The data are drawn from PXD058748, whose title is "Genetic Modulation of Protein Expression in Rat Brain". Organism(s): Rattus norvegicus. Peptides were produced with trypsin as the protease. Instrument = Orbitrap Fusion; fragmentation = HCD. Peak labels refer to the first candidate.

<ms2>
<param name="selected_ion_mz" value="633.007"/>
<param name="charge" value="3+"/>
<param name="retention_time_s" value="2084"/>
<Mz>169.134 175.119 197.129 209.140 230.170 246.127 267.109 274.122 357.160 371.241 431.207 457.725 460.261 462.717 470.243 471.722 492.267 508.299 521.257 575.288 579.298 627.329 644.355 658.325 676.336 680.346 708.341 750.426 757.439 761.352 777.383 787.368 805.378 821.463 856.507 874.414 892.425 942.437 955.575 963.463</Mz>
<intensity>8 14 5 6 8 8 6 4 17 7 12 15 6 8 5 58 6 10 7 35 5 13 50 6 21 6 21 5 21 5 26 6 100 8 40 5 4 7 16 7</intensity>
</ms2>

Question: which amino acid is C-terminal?
Arginine (R).

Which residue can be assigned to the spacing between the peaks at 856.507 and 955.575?
Observed difference: 99.068. Matching residue: valine (V). Residue mass: 99.068.

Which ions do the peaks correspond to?
b5 (805.378), b6 2+ (471.722), y5 (644.355), y7 (856.507), b3 (575.288), a5 (777.383), y6 (757.439), b4 (676.336), internal PVC[Carbamidomethyl] (357.160), y8 (955.575), y1 (175.119), b9 2+ (627.329), y3-NH3 (431.207), internal C[Carbamidomethyl]L-CO (246.127), intact tag (230.170), b6-H2O 2+ (462.717), internal PV-CO (169.134), b7 2+ (521.257), b6 (942.437), b4-H2O (658.325), b5-H2O (787.368), b2 (460.261), internal EH (267.109), internal IPVC[Carbamidomethyl] (470.243), internal PV (197.129), internal C[Carbamidomethyl]L (274.122)

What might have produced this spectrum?
[TMT6plex]-TEDTEHVVIPVC[Carbamidomethyl]LR
Posterior probability: 0.99

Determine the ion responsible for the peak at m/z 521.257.
m/z 521.257 is identified as b7 2+, representing the first 7 residues (TEDTEHV), charge 2+.